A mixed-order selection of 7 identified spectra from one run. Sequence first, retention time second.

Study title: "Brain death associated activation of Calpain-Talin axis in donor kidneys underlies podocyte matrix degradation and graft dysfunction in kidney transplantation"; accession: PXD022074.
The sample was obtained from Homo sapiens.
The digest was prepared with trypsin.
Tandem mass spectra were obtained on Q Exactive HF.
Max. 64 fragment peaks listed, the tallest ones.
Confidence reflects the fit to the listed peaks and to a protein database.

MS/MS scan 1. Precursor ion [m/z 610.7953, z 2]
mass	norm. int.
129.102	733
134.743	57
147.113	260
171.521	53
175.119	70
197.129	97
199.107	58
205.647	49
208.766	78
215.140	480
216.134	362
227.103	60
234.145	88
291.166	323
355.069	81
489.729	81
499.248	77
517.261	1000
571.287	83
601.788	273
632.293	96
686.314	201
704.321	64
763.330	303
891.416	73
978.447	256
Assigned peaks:
147.113 → y1
234.145 → y2
291.166 → y3
517.261 → y5
632.293 → y6
763.330 → y7
891.416 → y8
978.447 → y9
489.729 → y9^2
704.321 → b6
129.102 → y1-H2O
216.134 → y2-H2O
499.248 → y5-H2O
571.287 → b5-H2O
686.314 → b6-H2O
215.140 → a2
601.788 → precursor-H2O^2
199.107 → PE-CO internal
227.103 → PE internal
Sequence: ELSKMDPEGSK
Chance of being right: 99%
Elution time: 25.1 minutes

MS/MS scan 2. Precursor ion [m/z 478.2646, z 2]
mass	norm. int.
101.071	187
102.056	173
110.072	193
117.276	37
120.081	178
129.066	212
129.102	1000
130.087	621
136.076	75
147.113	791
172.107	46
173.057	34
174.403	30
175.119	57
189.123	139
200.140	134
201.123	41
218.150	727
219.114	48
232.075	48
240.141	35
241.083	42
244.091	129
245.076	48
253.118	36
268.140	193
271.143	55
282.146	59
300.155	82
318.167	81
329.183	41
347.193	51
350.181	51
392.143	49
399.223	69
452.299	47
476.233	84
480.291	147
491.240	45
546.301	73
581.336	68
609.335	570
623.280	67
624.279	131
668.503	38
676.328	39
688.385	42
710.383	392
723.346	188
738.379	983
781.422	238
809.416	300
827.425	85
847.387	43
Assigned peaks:
147.113 → y1
218.150 → y2
347.193 → y3
476.233 → y4
688.385 → y6
268.140 → b2
480.291 → b4
609.335 → b5
738.379 → b6
809.416 → b7
129.102 → y1-H2O
130.087 → y1-NH3
200.140 → y2-H2O
201.123 → y2-NH3
329.183 → y3-H2O
350.181 → b3-NH3
240.141 → a2
452.299 → a4
581.336 → a5
710.383 → a6
781.422 → a7
101.071 → imm. Q
102.056 → imm. E
Sequence: [Gln->pyro-Glu]-QRVIEEAK
Chance of being right: 99%
Elution time: 28.2 minutes

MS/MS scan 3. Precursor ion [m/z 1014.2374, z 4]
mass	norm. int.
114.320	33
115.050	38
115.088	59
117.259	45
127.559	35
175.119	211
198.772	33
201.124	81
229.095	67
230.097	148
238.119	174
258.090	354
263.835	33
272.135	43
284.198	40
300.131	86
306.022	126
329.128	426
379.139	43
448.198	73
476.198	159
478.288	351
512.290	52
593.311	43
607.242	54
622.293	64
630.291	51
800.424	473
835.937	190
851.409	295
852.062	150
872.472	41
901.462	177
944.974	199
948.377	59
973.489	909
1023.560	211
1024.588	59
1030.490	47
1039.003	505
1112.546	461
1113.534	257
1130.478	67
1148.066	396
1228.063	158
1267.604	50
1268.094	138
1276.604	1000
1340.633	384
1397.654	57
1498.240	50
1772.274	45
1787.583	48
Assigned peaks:
175.119 → y1
478.288 → y3
593.311 → y4
1023.560 → y8
512.290 → y8^2
800.424 → y14^2
835.937 → y15^2
901.462 → y16^2
944.974 → y17^2
973.489 → y18^2
1039.003 → y19^2
1112.546 → y20^2
1148.066 → y21^2
1228.063 → y22^2
1276.604 → y23^2
851.409 → y23^3
1340.633 → y25^2
115.050 → b2
229.095 → b3
300.131 → b4
948.377 → b10
1030.490 → y19-NH3^2
1267.604 → y23-H2O^2
1268.094 → y23-NH3^2
1130.478 → b12-H2O
272.135 → a4
201.124 → TV internal
230.097 → PC[Carbamidomethyl]-CO internal
258.090 → PC[Carbamidomethyl] internal
284.198 → LLG internal
329.128 → APC[Carbamidomethyl] internal
476.198 → PC[Carbamidomethyl]AF internal
Sequence: GGNASNSC[Carbamidomethyl]TVLSLLGAPC[Carbamidomethyl]AFMGSMAPGHVADFLVADFRR
Chance of being right: 99%
Elution time: 78.0 minutes

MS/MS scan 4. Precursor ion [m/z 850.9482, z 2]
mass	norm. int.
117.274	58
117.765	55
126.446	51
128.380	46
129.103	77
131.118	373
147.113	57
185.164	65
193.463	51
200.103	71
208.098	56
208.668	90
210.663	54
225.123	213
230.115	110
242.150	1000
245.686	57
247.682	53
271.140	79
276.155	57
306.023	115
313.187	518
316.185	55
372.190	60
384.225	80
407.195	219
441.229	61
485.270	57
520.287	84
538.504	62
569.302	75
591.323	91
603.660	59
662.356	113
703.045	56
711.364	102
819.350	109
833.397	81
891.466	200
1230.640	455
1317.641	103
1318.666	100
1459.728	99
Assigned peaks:
147.113 → y1
276.155 → y2
407.195 → y3
520.287 → y4
591.323 → y5
662.356 → y6
891.466 → y8
1230.640 → y11
242.150 → b2
313.187 → b3
384.225 → b4
129.103 → y1-H2O
225.123 → b2-NH3
200.103 → QA internal
230.115 → TQ internal
271.140 → QAA internal
372.190 → TQAA internal
Sequence: LQAASPELTQAAIMEK
Chance of being right: 99%
Elution time: 48.2 minutes

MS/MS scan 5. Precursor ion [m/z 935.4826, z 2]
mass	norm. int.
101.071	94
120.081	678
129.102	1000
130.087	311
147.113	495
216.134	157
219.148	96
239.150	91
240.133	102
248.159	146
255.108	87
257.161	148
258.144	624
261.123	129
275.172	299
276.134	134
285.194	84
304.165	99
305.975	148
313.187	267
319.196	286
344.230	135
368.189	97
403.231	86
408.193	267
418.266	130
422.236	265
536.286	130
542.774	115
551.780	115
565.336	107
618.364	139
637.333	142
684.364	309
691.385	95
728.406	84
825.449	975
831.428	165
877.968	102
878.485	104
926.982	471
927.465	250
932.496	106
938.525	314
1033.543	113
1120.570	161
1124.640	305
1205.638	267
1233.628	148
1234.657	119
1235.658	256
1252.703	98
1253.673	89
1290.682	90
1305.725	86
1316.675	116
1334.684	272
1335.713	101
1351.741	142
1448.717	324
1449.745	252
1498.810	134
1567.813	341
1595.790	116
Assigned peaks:
147.113 → y1
275.172 → y2
422.236 → y3
536.286 → y4
637.333 → y5
877.968 → y15^2
684.364 → b6
831.428 → b7
932.496 → b8
1033.543 → b9
1120.570 → b10
1233.628 → b11
1334.684 → b12
1448.717 → b13
1595.790 → b14
129.102 → y1-H2O
130.087 → y1-NH3
257.161 → y2-H2O
258.144 → y2-NH3
255.108 → b2-NH3
368.189 → b3-NH3
551.780 → b10-H2O^2
1316.675 → b12-H2O
1567.813 → a14
926.982 → precursor-NH3^2
276.134 → FQ internal
101.071 → imm. Q
120.081 → imm. F
Sequence: DRLVAEFTTSLTNFQK
Chance of being right: 90%
Probable co-eluting peptide: SKGVFVQSVLPYFVATK (2+), giving b2 216.134, y2 248.159, y3 319.196, y4 418.266, y5 565.336, y7 825.449, y8 938.525
Elution time: 59.5 minutes

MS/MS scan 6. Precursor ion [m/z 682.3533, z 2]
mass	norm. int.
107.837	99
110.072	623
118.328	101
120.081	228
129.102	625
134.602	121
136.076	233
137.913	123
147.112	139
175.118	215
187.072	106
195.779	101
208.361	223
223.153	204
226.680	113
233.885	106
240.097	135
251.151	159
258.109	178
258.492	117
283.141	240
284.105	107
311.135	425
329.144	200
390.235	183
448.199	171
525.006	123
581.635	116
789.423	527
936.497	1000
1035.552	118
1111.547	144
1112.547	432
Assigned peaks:
147.112 → y1
390.235 → y3
789.423 → y6
936.497 → y7
1035.552 → y8
187.072 → b2
258.109 → b3
329.144 → b4
129.102 → y1-H2O
240.097 → b3-H2O
311.135 → b4-H2O
448.199 → FWN internal
120.081 → imm. F
Sequence: EGAAVFWNVKDK
Chance of being right: 99%
Elution time: 41.6 minutes

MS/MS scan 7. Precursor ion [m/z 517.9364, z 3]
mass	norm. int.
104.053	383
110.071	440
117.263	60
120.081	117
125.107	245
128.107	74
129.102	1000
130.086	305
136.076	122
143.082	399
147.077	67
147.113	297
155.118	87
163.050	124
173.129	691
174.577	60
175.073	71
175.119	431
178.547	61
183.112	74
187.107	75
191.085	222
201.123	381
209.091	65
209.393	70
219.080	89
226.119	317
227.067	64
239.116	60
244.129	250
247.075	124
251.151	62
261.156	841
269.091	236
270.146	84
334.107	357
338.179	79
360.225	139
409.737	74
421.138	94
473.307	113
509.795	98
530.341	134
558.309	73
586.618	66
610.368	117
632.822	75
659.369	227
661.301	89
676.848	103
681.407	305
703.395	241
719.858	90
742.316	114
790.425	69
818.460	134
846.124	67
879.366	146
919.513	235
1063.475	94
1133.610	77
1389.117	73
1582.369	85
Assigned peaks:
147.113 → y1
261.156 → y2
360.225 → y3
473.307 → y4
610.368 → y5
681.407 → y6
818.460 → y7
409.737 → y7^2
919.513 → y8
509.795 → y9^2
1133.610 → y10
632.822 → y11^2
719.858 → y13^2
201.123 → b2
129.102 → y1-H2O
130.086 → y1-NH3
244.129 → y2-NH3
558.309 → y10-H2O^2
183.112 → b2-H2O
270.146 → b3-H2O
173.129 → a2
147.077 → SS-CO internal
175.073 → SS internal
191.085 → SM-CO internal
219.080 → SM internal
239.116 → TH internal
247.075 → MD internal
251.151 → HL internal
334.107 → SMD internal
421.138 → SSMD internal
104.053 → imm. M
110.071 → imm. H
Sequence: LSSMDVTHAHLVNK
Chance of being right: 99%
Elution time: 34.0 minutes